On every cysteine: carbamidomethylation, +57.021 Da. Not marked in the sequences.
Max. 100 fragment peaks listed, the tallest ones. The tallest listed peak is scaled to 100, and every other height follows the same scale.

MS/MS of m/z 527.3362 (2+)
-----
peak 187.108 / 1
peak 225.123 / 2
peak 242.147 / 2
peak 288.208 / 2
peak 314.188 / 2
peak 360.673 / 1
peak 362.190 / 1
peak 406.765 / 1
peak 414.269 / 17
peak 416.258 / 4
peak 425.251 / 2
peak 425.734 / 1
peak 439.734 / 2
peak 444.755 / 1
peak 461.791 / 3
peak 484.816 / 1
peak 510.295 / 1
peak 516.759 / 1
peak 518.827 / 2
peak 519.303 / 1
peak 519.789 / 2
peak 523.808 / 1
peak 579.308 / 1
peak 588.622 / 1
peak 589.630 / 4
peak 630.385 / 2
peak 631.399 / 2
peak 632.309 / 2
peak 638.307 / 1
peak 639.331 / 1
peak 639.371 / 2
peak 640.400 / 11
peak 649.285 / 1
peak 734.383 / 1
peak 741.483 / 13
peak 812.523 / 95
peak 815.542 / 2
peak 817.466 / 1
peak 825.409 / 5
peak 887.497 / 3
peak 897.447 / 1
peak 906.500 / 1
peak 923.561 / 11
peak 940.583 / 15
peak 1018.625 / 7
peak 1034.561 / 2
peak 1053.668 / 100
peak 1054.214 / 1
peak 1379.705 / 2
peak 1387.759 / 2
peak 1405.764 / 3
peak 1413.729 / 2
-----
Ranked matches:
1) IQAK(+86.04)IPGLK - high, 90%
Modifications: hydroxyisobutyrylation on K4 | Formula: C49H88N12O13 | Theoretical neutral mass: 1052.6594 Da | Explained intensity: 78% | Protein: Reticulon-4 (Rtn4, Q99P72) | Protein's organism: Mus musculus | Measured neutral mass: 1052.658 Da | Order taken from the database: K4-I5, P6-K9
Annotated peaks: {"414.269": "y4", "741.483": "y6", "812.523": "y7", "406.765": "y7²⁺", "940.583": "y8", "242.147": "b2", "640.400": "b5", "923.561": "y8-NH3", "225.123": "b2-NH3", "510.295": "b4-NH3", "518.827": "parent-NH3²⁺", "1053.668": "parent"}

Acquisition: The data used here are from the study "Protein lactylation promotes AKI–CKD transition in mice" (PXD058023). Material from Mus musculus was analysed. Recorded for this sample: material: kidney. The digesting enzyme was trypsin. Instrument | timsTOF Pro. These are deconvoluted peaks, so an ion of higher charge, the precursor included, can appear at its 1+ m/z.